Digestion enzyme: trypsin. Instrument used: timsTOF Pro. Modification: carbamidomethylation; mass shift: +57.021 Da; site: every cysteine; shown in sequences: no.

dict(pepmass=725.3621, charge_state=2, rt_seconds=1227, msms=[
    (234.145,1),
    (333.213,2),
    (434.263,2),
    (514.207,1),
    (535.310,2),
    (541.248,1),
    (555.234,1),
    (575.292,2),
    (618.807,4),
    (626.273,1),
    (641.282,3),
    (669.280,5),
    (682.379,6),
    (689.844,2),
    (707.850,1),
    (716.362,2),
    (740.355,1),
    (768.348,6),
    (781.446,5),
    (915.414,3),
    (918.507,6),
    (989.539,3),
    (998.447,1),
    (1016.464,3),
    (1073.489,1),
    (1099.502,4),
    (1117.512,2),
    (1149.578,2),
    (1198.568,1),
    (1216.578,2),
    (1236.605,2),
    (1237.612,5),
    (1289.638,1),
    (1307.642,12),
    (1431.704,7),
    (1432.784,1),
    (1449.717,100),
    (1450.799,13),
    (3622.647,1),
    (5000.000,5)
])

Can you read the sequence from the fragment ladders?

The neutral mass of the precursor (m/z 725.3621, 2+) is 1448.710 Da.

The y series is read from the C-terminus and starts from water plus a proton (19.018):
y2 234.145: +215.127 = a gap (could be K + S, in either order)
y3 333.213: +99.068 = V
y4 434.263: +101.050 = T
y5 535.310: +101.047 = T
y6 682.379: +147.069 = F
y7 781.446: +99.067 = V
y8 918.507: +137.061 = H
y9 989.539: +71.032 = A
y10 1149.578: +160.039 = C(+57.02)
y11 1236.605: +87.027 = S
y12 1307.642: +71.037 = A
MH+ minus the last y ion: 142.07 = maybe A + A

Starting from a proton (1.007), the b series reads from the N-terminus:
b(n) 669.280: +668.273 = a gap (residues unknown)
b(n) 768.348: +99.068 = V
b(n) 915.414: +147.066 = F
b(n) 1016.464: +101.050 = T
b(n) 1117.512: +101.048 = T
b(n) 1216.578: +99.066 = V
Remaining mass between the last b ion and MH+ - H2O: 215.13 = a gap (could be K + S, in either order)

Partial sequence: [142.07]ASCAHVFTTV[215.127].

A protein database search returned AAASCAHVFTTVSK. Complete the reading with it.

The gap of 142.07 is AA, calculated 142.074.
The gap of 215.127 is SK, calculated 215.127.
Calculated mass 1448.708 Da; observed 1448.710 Da.

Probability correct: 0.99
Fragment annotation: y2+ = 234.15, y3+ = 333.21, y4+ = 434.26, y5+ = 535.31, y6+ = 682.38, y7+ = 781.45, y8+ = 918.51, y9+ = 989.54, y10+ = 1149.58, y10++ = 575.29, y11+ = 1236.61, y11++ = 618.81, y12+ = 1307.64, y13++ = 689.84, b7+ = 669.28, b8+ = 768.35, b9+ = 915.41, b10+ = 1016.46, b11+ = 1117.51, b12+ = 1216.58, y12-H2O+ = 1289.64, b6-H2O+ = 514.21, b10-H2O+ = 998.45, b11-H2O+ = 1099.50, b12-H2O+ = 1198.57, a7+ = 641.28, a8+ = 740.36, precursor-H2O++ = 716.36, precursor+ = 1449.72